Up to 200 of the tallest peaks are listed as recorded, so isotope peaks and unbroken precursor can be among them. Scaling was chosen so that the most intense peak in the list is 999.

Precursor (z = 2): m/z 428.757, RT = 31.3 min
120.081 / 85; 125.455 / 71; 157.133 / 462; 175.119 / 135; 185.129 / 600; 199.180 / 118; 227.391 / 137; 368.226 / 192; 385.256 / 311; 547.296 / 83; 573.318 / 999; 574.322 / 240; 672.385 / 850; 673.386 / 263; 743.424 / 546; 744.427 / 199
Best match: LAVGMPIR
Estimated confidence: 99%
Modified residues: none; Formula: C38H69N11O9S; Calculated monoisotopic mass: 855.5000 Da; Share of listed intensity explained: 91%; Bonds covered: 5 of 7; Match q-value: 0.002; Source protein: Lipophilic envelope-spanning tunnel protein B (letB, P76272); Protein positions: 647-654; Organism: Escherichia coli; Order taken from the database: G4-M5, P6-I7
Annotation: 573.318: y5, 672.385: y6, 185.129: b2, 743.424: y7, 157.133: a2, 385.256: y3, 673.386: y6 isotope, 574.322: y5 isotope, 744.427: y7 isotope, 368.226: y3-NH3, 175.119: y1

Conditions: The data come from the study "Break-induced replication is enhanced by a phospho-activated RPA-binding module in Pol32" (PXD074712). The study's record names Escherichia coli and Saccharomyces cerevisiae. Digest: trypsin. The spectra come from Orbitrap Exploris 480, and fragmentation was by HCD.